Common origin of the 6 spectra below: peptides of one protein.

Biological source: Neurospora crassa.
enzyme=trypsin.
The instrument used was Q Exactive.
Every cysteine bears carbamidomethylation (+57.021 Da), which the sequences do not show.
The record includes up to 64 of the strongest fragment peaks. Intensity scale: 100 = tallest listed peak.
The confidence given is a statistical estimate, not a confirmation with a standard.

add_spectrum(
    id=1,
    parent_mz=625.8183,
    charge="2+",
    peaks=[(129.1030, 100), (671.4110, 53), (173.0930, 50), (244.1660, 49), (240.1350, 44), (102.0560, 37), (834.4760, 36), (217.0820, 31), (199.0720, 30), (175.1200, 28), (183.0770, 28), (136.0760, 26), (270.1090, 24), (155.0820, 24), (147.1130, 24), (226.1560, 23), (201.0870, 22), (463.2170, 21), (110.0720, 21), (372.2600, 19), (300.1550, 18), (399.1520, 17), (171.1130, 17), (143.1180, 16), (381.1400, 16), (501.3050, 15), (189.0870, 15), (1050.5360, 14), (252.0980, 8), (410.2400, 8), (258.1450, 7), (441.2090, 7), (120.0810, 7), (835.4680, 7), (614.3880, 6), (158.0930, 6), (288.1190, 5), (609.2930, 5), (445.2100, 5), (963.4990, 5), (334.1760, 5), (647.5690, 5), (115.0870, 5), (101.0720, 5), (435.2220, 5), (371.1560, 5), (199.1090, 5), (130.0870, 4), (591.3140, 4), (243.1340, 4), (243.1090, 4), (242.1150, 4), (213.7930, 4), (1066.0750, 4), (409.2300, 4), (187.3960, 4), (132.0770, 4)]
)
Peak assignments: y1 at 147.11, y2 at 244.17, y3 at 372.26, y4 at 501.31, y5 at 614.39, y6 at 671.41, y7 at 834.48, y9 at 1050.54, b2 at 201.09, b3 at 288.12, y1-18 at 129.10, y1-17 at 130.09, y2-18 at 226.16, y7-17^2 at 409.23, b2-18 at 183.08, b3-18 at 270.11, b4-18 at 399.15, a1 at 102.06, a2 at 173.09, internal GL-28 at 143.12, internal GL at 171.11, internal SE-28 at 189.09, internal SE-18 at 199.07, internal SE at 217.08, internal EK-18 at 240.14, internal LE at 243.13, internal EK at 258.15, internal GLE at 300.16, internal YGL at 334.18, internal EYGL at 463.22, immonium Y at 136.08
Ranked matches:
1. EASEYGLEKPK	confident, 99%

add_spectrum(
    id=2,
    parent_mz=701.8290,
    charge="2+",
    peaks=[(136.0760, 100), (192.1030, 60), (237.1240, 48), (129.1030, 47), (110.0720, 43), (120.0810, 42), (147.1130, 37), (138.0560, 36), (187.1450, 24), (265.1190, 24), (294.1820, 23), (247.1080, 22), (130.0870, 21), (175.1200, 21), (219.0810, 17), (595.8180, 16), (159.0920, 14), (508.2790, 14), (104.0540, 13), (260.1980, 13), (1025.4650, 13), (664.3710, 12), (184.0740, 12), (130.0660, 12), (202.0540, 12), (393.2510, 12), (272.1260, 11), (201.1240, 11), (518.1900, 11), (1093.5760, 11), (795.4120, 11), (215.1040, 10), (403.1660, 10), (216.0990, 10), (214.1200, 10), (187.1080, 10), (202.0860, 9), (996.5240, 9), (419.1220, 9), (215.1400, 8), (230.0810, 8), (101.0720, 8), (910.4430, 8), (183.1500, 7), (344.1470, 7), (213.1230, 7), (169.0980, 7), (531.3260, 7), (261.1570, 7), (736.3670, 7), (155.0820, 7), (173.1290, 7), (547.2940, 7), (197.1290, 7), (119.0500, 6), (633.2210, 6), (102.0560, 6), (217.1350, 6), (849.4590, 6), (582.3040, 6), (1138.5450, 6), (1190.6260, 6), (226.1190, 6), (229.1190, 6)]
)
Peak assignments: y1 at 147.11, y2 at 294.18, y3 at 393.25, y4 at 508.28, y6 at 664.37, y7 at 795.41, y8 at 910.44, y9 at 1025.47, y10 at 1138.55, b2 at 265.12, y1-18 at 129.10, y1-17 at 130.09, b2-18 at 247.11, a2 at 237.12, internal VD-28 at 187.11, internal TI-28 at 187.15, internal TI-18 at 197.13, internal ID-28 at 201.12, internal VD at 215.10, internal TI at 215.14, internal ID at 229.12, internal GVD at 272.13, internal IDD at 344.15, internal DMGV at 403.17, internal DDMG at 419.12, immonium M at 104.05, immonium F at 120.08, immonium Y at 136.08
Ranked matches:
1. YTIDDMGVDVFK	confident, 99%

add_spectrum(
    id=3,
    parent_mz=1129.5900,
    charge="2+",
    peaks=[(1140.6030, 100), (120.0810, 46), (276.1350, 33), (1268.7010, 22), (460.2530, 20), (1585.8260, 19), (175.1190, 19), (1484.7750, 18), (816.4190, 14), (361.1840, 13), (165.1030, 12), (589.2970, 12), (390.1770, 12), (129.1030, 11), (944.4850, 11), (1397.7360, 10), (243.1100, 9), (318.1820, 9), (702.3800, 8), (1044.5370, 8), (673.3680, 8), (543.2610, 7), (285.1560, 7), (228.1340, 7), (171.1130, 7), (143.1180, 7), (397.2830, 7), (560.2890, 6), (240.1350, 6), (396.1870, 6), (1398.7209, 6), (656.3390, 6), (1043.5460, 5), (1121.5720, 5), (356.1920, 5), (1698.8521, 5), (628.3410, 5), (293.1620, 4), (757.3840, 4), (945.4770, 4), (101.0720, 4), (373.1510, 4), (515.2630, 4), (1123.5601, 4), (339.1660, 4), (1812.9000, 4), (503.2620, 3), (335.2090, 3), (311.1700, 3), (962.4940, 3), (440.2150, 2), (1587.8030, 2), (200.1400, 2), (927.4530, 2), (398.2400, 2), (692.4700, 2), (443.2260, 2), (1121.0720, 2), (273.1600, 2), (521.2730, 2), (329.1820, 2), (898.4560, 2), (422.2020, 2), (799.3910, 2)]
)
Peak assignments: y1 at 175.12, y3 at 361.18, y4 at 460.25, y5 at 589.30, y6 at 702.38, y7 at 816.42, y8 at 944.49, y9 at 1043.55, y10 at 1140.60, y11 at 1268.70, y12 at 1397.74, y13 at 1484.78, y14 at 1585.83, y18^2 at 1044.54, b2 at 171.11, b3 at 318.18, b5 at 560.29, b6 at 673.37, y4-17 at 443.23, y7-17 at 799.39, y8-17 at 927.45, y16-17^2 at 898.46, y17-17^2 at 962.49, b5-17 at 543.26, b6-17 at 656.34, b7-17 at 757.38, a2 at 143.12, prec-17^2 at 1121.07, internal NL-28 at 200.14, internal NL at 228.13, internal QN at 243.11, internal FQ at 276.14, internal NLT-18 at 311.17, internal NLT at 329.18, internal QNL at 356.19, internal FQN at 390.18, internal IFQN at 503.26, immonium Q at 101.07, immonium F at 120.08, prec-17^2+i at 1121.57
Ranked matches:
1. GIFQNLTSEKPVQNLEVGER	confident, 99%

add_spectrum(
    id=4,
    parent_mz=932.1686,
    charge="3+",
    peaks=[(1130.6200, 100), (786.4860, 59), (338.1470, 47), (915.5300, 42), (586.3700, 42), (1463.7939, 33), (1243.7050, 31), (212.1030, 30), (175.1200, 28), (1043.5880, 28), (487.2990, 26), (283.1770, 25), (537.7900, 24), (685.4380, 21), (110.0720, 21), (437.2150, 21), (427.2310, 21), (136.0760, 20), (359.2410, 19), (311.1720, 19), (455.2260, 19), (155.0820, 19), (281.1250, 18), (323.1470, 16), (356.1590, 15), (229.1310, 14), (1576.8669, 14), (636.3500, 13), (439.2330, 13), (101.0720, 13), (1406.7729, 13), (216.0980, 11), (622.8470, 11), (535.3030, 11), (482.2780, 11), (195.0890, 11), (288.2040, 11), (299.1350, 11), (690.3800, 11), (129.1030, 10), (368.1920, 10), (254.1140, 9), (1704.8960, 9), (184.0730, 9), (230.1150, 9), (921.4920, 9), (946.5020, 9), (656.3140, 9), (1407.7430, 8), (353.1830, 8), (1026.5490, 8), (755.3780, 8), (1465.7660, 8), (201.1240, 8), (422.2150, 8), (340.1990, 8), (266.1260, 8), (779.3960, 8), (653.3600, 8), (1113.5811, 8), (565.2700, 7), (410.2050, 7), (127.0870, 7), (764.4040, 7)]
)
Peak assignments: y1 at 175.12, y2 at 288.20, y3 at 359.24, y4 at 487.30, y5 at 586.37, y6 at 685.44, y7 at 786.49, y8 at 915.53, y9 at 1043.59, y10 at 1130.62, y11 at 1243.71, y12 at 1406.77, y13 at 1463.79, y14 at 1576.87, y16^2 at 921.49, b4 at 299.14, b5 at 356.16, b6 at 455.23, b4-18 at 281.13, b5-18 at 338.15, b6-18 at 437.22, b7-18 at 565.27, a6 at 427.23, internal GP-28 at 127.09, internal GP at 155.08, internal GH at 195.09, internal IS at 201.12, internal GPG at 212.10, internal SQ at 216.10, internal QT at 230.12, internal HQ at 266.13, internal PGGV at 311.17, internal GHQ at 323.15, internal VGHQ at 422.22, internal PGGVQ at 439.23, immonium Q at 101.07, immonium H at 110.07, immonium Y at 136.08
Ranked matches:
1. SGPGGVQTIVGHQLGYISQETVVQALR	confident, 99%

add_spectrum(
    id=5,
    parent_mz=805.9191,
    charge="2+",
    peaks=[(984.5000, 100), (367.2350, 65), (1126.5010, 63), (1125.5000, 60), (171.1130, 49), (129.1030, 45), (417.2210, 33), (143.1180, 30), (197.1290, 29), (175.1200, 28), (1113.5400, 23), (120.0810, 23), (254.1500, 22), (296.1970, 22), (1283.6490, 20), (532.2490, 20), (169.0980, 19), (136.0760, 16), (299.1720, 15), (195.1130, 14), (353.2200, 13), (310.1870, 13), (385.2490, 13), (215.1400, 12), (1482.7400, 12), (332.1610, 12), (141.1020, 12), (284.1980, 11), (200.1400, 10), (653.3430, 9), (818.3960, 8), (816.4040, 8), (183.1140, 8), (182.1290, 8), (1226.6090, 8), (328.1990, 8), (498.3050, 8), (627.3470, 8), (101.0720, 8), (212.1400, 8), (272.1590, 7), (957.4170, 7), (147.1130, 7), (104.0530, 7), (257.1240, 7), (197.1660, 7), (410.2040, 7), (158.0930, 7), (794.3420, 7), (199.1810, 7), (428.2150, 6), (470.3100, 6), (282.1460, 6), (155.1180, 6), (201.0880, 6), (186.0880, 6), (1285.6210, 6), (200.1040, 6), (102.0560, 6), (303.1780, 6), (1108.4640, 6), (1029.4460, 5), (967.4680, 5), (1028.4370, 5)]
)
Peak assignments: y1 at 175.12, y5 at 653.34, y6 at 816.40, y8 at 984.50, y9 at 1113.54, y11 at 1283.65, y13 at 1482.74, b2 at 200.14, b3 at 328.20, b5 at 498.31, b6 at 627.35, y1-17 at 158.09, y8-17 at 967.47, b2-18 at 182.13, b2-17 at 183.11, b3-18 at 310.19, a5 at 470.31, internal AQG at 257.12, internal QGL at 299.17, internal PAY at 332.16, internal QGLE at 428.22, immonium Q at 101.07, immonium E at 102.06, immonium M at 104.05, immonium F at 120.08, immonium Y at 136.08
Ranked matches:
1. KAQGLEPAYSFMIR	confident, 99%

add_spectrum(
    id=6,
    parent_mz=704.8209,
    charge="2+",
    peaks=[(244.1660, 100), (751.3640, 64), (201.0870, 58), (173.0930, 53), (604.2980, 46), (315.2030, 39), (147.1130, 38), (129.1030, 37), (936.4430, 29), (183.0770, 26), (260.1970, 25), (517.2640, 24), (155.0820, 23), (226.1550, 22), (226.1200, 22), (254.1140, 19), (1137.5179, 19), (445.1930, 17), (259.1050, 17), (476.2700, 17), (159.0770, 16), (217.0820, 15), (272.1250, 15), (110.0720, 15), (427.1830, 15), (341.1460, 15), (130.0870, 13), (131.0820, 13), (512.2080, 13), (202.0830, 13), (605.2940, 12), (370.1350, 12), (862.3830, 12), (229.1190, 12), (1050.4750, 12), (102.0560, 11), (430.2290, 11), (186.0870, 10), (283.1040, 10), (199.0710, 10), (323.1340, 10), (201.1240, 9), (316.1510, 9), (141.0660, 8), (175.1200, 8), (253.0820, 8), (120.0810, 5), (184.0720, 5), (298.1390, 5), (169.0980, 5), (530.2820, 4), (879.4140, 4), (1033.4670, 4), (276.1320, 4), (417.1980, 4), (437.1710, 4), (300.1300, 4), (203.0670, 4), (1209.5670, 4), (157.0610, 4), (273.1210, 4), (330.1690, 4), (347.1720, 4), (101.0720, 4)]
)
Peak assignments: y1 at 147.11, y2 at 244.17, y3 at 315.20, y4 at 430.23, y5 at 517.26, y6 at 604.30, y7 at 751.36, y8 at 879.41, y9 at 936.44, y10 at 1050.48, y11 at 1137.52, b2 at 201.09, b3 at 272.13, y1-18 at 129.10, y1-17 at 130.09, y2-18 at 226.16, y10-17 at 1033.47, b2-18 at 183.08, b3-18 at 254.11, b4-18 at 341.15, b6-18 at 512.21, a1 at 102.06, a2 at 173.09, internal AS-28 at 131.08, internal AS-18 at 141.07, internal AS at 159.08, internal AP at 169.10, internal SN-18 at 184.07, internal GQ at 186.09, internal SN at 202.08, internal SD at 203.07, internal SNG at 259.11, internal ASN at 273.12, internal QF at 276.13, internal NGQ at 300.13, immonium Q at 101.07, immonium F at 120.08
Ranked matches:
1. EAASNGQFSSDAPK	confident, 99%

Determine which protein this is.
Sulfite reductase [NADPH] subunit beta (cys-4, Q7S8U6).